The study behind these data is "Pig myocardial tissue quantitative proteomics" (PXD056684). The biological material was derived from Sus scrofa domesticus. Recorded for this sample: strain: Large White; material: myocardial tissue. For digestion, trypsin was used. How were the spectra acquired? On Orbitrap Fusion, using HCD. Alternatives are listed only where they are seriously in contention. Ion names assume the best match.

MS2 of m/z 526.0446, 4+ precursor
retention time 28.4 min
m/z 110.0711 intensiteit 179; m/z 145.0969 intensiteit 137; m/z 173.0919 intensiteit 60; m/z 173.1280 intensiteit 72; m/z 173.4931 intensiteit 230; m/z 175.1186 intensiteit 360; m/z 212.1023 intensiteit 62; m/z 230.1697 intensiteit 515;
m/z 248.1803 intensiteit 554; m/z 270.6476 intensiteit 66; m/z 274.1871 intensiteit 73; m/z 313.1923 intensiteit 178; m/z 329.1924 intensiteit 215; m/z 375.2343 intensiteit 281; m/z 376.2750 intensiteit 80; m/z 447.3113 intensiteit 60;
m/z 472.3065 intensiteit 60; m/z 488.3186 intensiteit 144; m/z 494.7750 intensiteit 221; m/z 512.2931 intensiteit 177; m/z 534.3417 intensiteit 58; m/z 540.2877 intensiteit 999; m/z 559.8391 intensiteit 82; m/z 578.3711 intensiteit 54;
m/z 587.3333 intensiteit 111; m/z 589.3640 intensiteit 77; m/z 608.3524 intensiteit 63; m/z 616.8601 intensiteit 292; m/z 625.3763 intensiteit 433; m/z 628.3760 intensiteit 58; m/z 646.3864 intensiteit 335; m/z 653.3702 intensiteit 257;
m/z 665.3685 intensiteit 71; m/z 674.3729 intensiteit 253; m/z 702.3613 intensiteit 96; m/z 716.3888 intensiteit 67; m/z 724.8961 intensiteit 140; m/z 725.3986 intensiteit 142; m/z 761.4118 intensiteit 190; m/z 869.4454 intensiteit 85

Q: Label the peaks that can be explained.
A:
175.1186  y(1)
274.1871  y(2)
375.2343  y(3)
488.3186  y(4)
589.3640  y(5)
646.3864  y(6)
761.4118  y(7)
559.8391  y(8)(2+)
616.8601  y(9)(2+)
674.3729  y(10)(2+)
724.8961  y(11)(2+)
173.0919  b(2)
329.1924  b(3)
540.2877  b(5)
270.6476  b(5)(2+)
653.3702  b(6)
869.4454  b(8)
628.3760  y(6)-H2O
608.3524  y(9)-NH3(2+)
665.3685  y(10)-H2O(2+)
716.3888  y(11)-NH3(2+)
145.0969  a(2)
512.2931  a(5)
625.3763  a(6)
212.1023  PN internal
472.3065  NK(tmt) internal
587.3333  DNK(tmt) internal
702.3613  DNK(tmt)D internal
230.1697  whole tag
725.3986  y(11)(2+) 13C

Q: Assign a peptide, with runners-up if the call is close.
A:
  TARPNITDNK(tmt)DGTITVR [firm, 99%]

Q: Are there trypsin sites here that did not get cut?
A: 1, C-terminal to K10.

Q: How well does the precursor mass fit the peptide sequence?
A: A theoretical m/z of 526.0445 puts the error at +0.1 ppm.

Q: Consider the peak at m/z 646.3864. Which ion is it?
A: m/z 646.3864: y(6), the last 6 residues (GTITVR), charge 1+.